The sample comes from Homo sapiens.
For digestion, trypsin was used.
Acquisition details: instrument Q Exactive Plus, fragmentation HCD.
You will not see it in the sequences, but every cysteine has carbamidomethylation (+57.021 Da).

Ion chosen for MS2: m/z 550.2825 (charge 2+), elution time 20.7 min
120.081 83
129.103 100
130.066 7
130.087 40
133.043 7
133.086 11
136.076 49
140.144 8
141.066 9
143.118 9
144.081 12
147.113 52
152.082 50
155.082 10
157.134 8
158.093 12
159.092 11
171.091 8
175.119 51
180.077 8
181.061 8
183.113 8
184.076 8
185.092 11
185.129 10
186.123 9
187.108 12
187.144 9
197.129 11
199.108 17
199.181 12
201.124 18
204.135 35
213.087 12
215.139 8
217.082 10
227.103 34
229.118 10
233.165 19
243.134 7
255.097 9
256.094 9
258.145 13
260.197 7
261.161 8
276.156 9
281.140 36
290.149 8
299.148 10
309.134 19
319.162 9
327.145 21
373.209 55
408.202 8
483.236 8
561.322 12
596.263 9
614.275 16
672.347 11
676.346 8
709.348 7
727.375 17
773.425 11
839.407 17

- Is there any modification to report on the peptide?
  Yes, report acetylation on the N-terminus.

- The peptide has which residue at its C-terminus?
  The residue is lysine (K).

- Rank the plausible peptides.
  [+42.0106]-HFVGMLPEK (0.85)

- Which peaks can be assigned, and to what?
  147.113 [y1+], 276.156 [y2+], 373.209 [y3+], 773.425 [y7+], 180.077 [b1+], 327.145 [b2+], 483.236 [b4+], 614.275 [b5+], 129.103 [y1-H2O+], 130.087 [y1-NH3+], 258.145 [y2-H2O+], 309.134 [b2-H2O+], 408.202 [b3-H2O+], 596.263 [b5-H2O+], 709.348 [b6-H2O+], 152.082 [a1+], 299.148 [a2+], 120.081 [imm(F)]

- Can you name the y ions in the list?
  y1, y2, y3 and y7.